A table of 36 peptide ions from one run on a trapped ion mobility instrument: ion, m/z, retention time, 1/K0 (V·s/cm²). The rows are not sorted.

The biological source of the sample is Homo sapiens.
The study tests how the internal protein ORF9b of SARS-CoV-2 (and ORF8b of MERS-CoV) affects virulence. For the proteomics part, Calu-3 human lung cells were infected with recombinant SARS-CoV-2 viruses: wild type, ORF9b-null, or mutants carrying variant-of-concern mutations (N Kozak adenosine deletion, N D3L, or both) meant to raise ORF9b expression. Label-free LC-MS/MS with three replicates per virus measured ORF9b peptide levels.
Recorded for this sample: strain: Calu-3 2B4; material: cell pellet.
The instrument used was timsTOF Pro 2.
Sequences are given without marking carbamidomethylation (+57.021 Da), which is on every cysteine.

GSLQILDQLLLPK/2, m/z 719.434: 52.6 min, 1/K0 1.014
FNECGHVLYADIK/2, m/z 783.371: 29.4 min, 1/K0 1.024
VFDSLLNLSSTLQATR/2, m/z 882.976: 49.8 min, 1/K0 1.116
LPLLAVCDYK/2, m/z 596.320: 40.3 min, 1/K0 0.915
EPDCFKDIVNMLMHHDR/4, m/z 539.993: 46.3 min, 1/K0 0.785
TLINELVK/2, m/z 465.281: 36.1 min, 1/K0 0.825
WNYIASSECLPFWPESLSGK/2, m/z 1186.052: 52.5 min, 1/K0 1.250
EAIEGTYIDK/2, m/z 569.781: 24.1 min, 1/K0 0.859
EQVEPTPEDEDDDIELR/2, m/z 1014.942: 33.9 min, 1/K0 1.134
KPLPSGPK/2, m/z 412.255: 9.5 min, 1/K0 0.756
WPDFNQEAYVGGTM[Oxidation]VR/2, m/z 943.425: 40.9 min, 1/K0 1.123
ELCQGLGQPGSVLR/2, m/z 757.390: 33.8 min, 1/K0 0.993
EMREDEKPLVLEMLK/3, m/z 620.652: 39.2 min, 1/K0 0.851
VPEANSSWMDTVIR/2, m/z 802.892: 41.2 min, 1/K0 1.039
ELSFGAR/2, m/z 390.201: 21.3 min, 1/K0 0.726
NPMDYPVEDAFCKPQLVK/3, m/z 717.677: 40.3 min, 1/K0 0.968
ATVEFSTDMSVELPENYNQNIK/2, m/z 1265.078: 44.3 min, 1/K0 1.302
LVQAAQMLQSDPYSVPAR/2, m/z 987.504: 40.0 min, 1/K0 1.160
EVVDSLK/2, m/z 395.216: 26.8 min, 1/K0 0.757
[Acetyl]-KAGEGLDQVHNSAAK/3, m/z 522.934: 27.1 min, 1/K0 0.805
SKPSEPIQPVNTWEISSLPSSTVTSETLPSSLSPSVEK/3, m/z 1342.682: 47.2 min, 1/K0 1.184
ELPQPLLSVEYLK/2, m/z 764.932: 48.0 min, 1/K0 1.056
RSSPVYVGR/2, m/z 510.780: 11.9 min, 1/K0 0.830
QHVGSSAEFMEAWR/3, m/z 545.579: 33.1 min, 1/K0 0.799
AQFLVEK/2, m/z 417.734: 21.9 min, 1/K0 0.754
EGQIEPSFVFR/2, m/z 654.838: 39.9 min, 1/K0 0.950
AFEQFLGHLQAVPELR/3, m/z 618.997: 48.0 min, 1/K0 0.845
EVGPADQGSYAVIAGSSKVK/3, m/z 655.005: 35.8 min, 1/K0 0.940
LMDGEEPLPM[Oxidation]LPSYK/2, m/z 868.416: 41.8 min, 1/K0 1.090
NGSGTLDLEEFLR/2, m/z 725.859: 47.0 min, 1/K0 0.997
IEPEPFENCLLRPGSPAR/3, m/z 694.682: 38.3 min, 1/K0 0.920
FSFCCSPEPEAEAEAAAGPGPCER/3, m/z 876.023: 38.2 min, 1/K0 1.067
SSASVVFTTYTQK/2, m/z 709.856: 30.7 min, 1/K0 0.963
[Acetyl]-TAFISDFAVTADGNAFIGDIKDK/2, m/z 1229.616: 54.1 min, 1/K0 1.298
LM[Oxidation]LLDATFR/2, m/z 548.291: 41.5 min, 1/K0 0.869
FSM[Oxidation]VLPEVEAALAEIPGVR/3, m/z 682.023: 54.7 min, 1/K0 0.928